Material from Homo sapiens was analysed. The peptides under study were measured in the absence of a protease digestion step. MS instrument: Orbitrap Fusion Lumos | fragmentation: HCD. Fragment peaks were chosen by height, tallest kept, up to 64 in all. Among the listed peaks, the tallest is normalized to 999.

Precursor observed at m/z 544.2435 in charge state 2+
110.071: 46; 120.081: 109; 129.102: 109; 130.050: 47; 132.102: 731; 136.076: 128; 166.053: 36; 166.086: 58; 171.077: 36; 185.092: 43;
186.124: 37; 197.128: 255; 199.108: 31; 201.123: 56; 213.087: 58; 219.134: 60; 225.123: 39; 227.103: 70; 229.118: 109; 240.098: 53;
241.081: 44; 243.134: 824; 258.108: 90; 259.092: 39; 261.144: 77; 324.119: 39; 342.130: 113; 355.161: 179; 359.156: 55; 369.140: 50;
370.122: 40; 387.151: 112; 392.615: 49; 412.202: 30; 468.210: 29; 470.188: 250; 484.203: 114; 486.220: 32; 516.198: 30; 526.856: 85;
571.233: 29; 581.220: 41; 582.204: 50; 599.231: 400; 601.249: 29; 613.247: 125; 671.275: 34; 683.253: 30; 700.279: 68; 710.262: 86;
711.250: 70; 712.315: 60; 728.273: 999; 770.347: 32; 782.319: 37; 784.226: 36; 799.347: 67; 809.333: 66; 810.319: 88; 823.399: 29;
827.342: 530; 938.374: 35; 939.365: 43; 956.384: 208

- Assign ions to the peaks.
  y1 +L 132.102, y2 +E 261.144, b2 +DP 213.087, b3 +E 342.130, b4 +Q 470.188, b5 +E 599.231, b6 +E 728.273, b7 +V 827.342, b8 +E 956.384, y2-H2O 243.134, b3-H2O 324.119, b5-H2O 581.220, b5-NH3 582.204, b6-H2O 710.262, b6-NH3 711.250, b7-H2O 809.333, b7-NH3 810.319, b8-H2O 938.374, b8-NH3 939.365, a2 185.092, a5 571.233, a6 700.279, a7 799.347, PE-CO internal 199.108, EV-CO internal 201.123, PE internal 227.103, EV internal 229.118, EQ-H2O internal 240.098, EE-H2O internal 241.081, EQ internal 258.108, EE internal 259.092, PEQ internal 355.161, EQE-H2O internal 369.140, EQE internal 387.151, PEQE internal 484.203, QEEV internal 486.220, PEQEE internal 613.247, PEQEEV internal 712.315

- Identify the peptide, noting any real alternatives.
  1. DPEQEEVEL	secure

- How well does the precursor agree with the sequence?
  The calculated m/z comes out at 544.2431, for an error of +0.7 ppm.

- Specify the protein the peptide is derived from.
  Male-enhanced antigen 1 (MEA1, Q16626), residues 76 to 84.

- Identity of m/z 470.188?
  Ion: b4. m/z: 470.188. Corresponds to the first 4 residues (DPEQ), charge 1+.